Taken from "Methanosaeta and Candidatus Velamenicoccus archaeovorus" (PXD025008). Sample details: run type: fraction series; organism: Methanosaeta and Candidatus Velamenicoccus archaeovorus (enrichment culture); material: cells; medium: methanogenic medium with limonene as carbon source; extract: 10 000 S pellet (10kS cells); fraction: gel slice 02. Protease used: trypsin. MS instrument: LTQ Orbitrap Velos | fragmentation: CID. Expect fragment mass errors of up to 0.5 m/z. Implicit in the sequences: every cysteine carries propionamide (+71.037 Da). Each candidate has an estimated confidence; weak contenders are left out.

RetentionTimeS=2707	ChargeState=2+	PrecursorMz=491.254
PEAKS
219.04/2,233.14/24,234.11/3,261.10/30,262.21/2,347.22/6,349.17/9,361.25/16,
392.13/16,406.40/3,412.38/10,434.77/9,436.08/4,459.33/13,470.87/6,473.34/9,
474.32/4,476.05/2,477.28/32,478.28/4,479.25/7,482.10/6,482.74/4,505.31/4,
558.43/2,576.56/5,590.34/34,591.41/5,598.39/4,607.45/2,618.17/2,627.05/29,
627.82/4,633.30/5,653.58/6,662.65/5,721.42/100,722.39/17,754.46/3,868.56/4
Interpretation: LFMLQCR
Match confidence: 99%
Alternative assignments: none found
Molecular formula: C43H72N12O10S2
Explained intensity: 71%
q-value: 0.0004
Marked peaks: 233.14 [a2], 261.10 [b2], 349.17 [y2], 361.25 [y5 2+], 392.13 [b3], 434.77 [y6 2+], 459.33 [y3-H2O], 477.28 [y3], 478.28 [y3 M+1], 505.31 [b4], 590.34 [y4], 591.41 [y4 M+1], 633.30 [b5], 721.42 [y5], 722.39 [y5 M+1], 868.56 [y6]